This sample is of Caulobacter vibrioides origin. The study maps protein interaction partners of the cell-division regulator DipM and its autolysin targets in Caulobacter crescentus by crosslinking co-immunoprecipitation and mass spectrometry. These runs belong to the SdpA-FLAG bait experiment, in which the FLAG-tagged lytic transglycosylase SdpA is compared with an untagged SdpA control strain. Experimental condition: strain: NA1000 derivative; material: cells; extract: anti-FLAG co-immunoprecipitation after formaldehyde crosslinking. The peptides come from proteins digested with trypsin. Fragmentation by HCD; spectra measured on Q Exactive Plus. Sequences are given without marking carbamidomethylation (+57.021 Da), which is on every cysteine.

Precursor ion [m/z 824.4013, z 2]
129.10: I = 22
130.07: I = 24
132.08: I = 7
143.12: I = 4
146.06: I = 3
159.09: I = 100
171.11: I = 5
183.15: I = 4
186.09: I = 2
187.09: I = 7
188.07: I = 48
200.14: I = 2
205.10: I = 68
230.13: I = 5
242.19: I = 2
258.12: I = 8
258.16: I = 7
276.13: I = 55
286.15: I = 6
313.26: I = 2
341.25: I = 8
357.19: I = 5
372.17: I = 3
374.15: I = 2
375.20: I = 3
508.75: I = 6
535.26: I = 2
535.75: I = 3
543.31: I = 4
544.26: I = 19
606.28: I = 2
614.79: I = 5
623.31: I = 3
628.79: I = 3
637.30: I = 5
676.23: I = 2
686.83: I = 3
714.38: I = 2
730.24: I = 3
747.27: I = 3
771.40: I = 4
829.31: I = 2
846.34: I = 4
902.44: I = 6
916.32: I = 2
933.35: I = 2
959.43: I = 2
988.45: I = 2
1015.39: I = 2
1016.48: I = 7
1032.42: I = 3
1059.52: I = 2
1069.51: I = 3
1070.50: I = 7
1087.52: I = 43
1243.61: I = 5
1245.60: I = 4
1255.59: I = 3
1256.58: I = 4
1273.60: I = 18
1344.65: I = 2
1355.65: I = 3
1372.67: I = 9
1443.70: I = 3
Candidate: KIVSDGNGMNAWVAW (prob. 99%)
Chemical formula: C74H110N20O21S
Calculated mass: 1646.7875 Da
Precursor error: +0.3 ppm
Explained intensity: 73%
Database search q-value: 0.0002
From protein: Lysozyme C (LYZ, P00698)
Species: Gallus gallus
Measured neutral mass: 1646.788 Da
Peptide ends: one end was not made by the enzyme
Annotated peaks: y1 = 205.10, y2 = 276.13, y3 = 375.20, b2 = 242.19, b3 = 341.25, b5 = 543.31, b7 = 714.38, b8 = 771.40, b9 = 902.44, b10 = 1016.48, b10(2+) = 508.75, b11 = 1087.52, b11(2+) = 544.26, b12 = 1273.60, b12(2+) = 637.30, b13 = 1372.67, b13(2+) = 686.83, b14 = 1443.70, y1-18 = 187.09, y2-18 = 258.12, y3-18 = 357.19, b11-18 = 1069.51, b11-17 = 1070.50, b11-18(2+) = 535.26, b11-17(2+) = 535.75, b12-18 = 1255.59, b12-17 = 1256.58, b12-17(2+) = 628.79, b13-17 = 1355.65, a3 = 313.26, a12 = 1245.60, internal VA-28 = 143.12, internal VA = 171.11, internal NA = 186.09, internal WV-28 = 258.16, internal WV = 286.15, internal NAW = 372.17, internal GMNA = 374.15, imm. W = 159.09